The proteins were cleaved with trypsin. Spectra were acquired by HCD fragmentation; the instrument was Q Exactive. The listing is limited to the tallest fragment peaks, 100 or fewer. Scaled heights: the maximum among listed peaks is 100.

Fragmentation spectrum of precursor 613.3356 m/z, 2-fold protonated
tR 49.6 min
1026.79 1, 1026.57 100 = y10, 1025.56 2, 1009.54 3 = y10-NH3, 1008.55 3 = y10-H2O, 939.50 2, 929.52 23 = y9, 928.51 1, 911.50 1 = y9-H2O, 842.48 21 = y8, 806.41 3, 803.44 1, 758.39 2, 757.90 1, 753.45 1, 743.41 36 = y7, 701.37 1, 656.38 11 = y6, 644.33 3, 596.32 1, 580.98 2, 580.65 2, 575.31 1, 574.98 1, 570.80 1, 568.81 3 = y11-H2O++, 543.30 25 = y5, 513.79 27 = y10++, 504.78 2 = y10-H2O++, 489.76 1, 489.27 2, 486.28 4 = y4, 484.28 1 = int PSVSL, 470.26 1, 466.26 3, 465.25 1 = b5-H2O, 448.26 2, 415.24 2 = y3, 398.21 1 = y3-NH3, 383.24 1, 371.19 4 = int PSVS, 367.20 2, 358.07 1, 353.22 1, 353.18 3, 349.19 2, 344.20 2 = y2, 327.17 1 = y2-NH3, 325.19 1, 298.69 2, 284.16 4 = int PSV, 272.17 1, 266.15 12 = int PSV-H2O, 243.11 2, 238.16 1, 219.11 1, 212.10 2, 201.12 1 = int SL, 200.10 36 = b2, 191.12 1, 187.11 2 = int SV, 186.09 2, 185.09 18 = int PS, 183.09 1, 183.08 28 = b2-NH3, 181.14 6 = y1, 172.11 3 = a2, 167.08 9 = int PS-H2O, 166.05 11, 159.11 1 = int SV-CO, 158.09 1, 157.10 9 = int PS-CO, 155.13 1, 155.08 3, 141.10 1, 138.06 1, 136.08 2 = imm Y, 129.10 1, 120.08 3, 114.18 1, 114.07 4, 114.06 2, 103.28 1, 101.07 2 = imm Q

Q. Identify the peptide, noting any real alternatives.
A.
1. AQPSVSLGAAYR[+6.0201]: almost certain, 99%